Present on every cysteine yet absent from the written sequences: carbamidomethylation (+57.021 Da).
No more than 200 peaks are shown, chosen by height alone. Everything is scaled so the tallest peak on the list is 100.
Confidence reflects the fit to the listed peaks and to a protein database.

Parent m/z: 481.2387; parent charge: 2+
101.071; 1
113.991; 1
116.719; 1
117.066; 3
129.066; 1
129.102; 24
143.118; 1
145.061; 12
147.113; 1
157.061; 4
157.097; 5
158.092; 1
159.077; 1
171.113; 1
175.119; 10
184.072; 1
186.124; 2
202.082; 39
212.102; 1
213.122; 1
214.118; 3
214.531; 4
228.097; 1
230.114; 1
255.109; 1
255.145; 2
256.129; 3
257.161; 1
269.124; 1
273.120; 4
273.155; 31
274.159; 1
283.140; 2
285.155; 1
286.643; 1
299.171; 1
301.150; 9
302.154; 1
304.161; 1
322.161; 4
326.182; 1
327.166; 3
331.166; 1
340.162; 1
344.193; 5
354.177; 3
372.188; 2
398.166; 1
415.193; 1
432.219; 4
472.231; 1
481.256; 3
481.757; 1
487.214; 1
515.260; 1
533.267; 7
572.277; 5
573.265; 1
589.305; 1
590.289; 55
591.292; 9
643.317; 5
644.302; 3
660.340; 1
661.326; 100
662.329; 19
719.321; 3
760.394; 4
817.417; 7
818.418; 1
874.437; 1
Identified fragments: 175.119 -> y_1 +R, 304.161 -> y_2 +E, 432.219 -> y_3 +Q, 533.267 -> y_4 +T, 590.289 -> y_5 +G, 661.326 -> y_6 +A, 331.166 -> y_6^2, 760.394 -> y_7 +V, 817.417 -> y_8 +G, 874.437 -> y_9 +G, 145.061 -> b_2 +SG, 202.082 -> b_3 +G, 301.150 -> b_4 +V, 372.188 -> b_5 +A, 158.092 -> y_1-NH3, 415.193 -> y_3-NH3, 515.260 -> y_4-H2O, 572.277 -> y_5-H2O, 573.265 -> y_5-NH3, 286.643 -> y_5-H2O^2, 643.317 -> y_6-H2O, 644.302 -> y_6-NH3, 322.161 -> y_6-H2O^2, 184.072 -> b_3-H2O, 283.140 -> b_4-H2O, 354.177 -> b_5-H2O, 117.066 -> a_2, 273.155 -> a_4, 344.193 -> a_5, 472.231 -> precursor-H2O^2, 129.066 -> internal-AG, 129.102 -> internal-GV-CO, 143.118 -> internal-VA-CO, 157.097 -> internal-GV, 159.077 -> internal-GT, 171.113 -> internal-VA, 212.102 -> internal-TQ-H2O, 214.118 -> internal-GGV, 230.114 -> internal-TQ, 285.155 -> internal-GGVA, 101.071 -> imm. Q, 274.159 -> a_4 iso1, 302.154 -> b_4 iso1, 591.292 -> y_5 iso1, 662.329 -> y_6 iso1, 818.418 -> y_8 iso1
Interpretation: SGGVAGTQER, 99%
PTMs: none
Molecular formula: C37H64N14O16
Precursor mass error: +0.4 ppm
Matched intensity: 91%
Cleavages seen: 9 of 9
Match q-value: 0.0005
Measured neutral mass: 960.463 Da
Order taken from the database: none

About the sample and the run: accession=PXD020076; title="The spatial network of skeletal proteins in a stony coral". The origin of the sample is Stylophora pistillata. Cleavage enzyme: trypsin. Measured on Q Exactive HF.